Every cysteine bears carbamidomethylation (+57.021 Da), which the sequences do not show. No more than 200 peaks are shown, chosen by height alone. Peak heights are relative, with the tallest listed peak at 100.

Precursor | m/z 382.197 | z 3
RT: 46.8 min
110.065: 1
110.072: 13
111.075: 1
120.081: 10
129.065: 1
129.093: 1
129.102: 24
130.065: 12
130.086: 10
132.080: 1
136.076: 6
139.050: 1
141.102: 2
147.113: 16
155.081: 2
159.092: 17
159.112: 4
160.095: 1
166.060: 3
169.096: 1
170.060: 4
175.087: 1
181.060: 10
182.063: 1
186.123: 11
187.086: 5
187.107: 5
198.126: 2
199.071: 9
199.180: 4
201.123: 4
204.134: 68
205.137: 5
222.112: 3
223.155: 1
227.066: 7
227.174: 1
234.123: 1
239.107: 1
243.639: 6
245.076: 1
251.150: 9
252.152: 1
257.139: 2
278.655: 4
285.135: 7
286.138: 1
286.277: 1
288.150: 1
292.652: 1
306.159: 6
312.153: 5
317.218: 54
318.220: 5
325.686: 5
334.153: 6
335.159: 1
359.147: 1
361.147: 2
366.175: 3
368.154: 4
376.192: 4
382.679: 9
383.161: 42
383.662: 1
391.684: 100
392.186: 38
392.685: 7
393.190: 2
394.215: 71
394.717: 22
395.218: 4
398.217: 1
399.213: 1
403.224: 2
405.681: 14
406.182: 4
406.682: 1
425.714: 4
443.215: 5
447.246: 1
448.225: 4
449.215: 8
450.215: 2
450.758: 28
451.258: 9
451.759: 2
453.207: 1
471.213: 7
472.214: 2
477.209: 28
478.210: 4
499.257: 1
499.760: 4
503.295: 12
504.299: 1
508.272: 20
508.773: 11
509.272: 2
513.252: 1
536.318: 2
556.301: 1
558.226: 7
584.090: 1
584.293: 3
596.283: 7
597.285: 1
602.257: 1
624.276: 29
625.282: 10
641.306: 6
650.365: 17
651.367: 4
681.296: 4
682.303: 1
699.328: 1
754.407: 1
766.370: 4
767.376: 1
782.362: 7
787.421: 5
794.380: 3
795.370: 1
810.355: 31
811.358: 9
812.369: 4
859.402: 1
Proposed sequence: Q[Deamidated]DIHFWIGK
Match probability: 99%
Molecular formula: C55H77N13O14
Calculated monoisotopic mass: 1143.5713 Da
Bond coverage: 8 of 8
Labelled peaks:
H immonium: 110.072
H immonium+i: 111.075
F immonium: 120.081
y1-H2O: 129.102
y1-NH3: 130.086
y1: 147.113
W immonium: 159.092
y3^2: 159.112
W immonium+i: 160.095
y2-H2O: 186.123
y2-NH3: 187.107
y2: 204.134
y2+i: 205.137
int. IH-CO: 223.155
b2-H2O: 227.066
b4-H2O^2: 239.107
y4-NH3^2: 243.639
b2: 245.076
int. IH: 251.150
int. IH+i: 252.152
int. HF-CO: 257.139
int. HF: 285.135
int. HF+i: 286.138
int. FW-CO: 306.159
y3: 317.218
y3+i: 318.220
y5^2: 325.686
int. FW: 334.153
int. FW+i: 335.159
int. DIH: 366.175
precursor-H2O^3: 376.192
y6^2: 394.215
y6^2+i: 394.717
y6^2+2i: 395.218
int. IHF: 398.217
b6-H2O^2: 405.681
b6-H2O^2+i: 406.182
b6-H2O^2+2i: 406.682
y7^2: 450.758
y7^2+i: 451.258
y7^2+2i: 451.759
int. HFW: 471.213
int. HFW+i: 472.214
b4-H2O: 477.209
b4-H2O+i: 478.210
y8-NH3^2: 499.760
y4: 503.295
y4+i: 504.299
y8^2: 508.272
y8^2+i: 508.773
y8^2+2i: 509.272
int. IHFW: 584.293
b5-H2O: 624.276
b5-H2O+i: 625.282
y5: 650.365
y5+i: 651.367
y6: 787.421
b6-H2O: 810.355
b6-H2O+i: 811.358
b6-H2O+2i: 812.369

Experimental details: Organism(s): Homo sapiens. The experiment used HCD for fragmentation.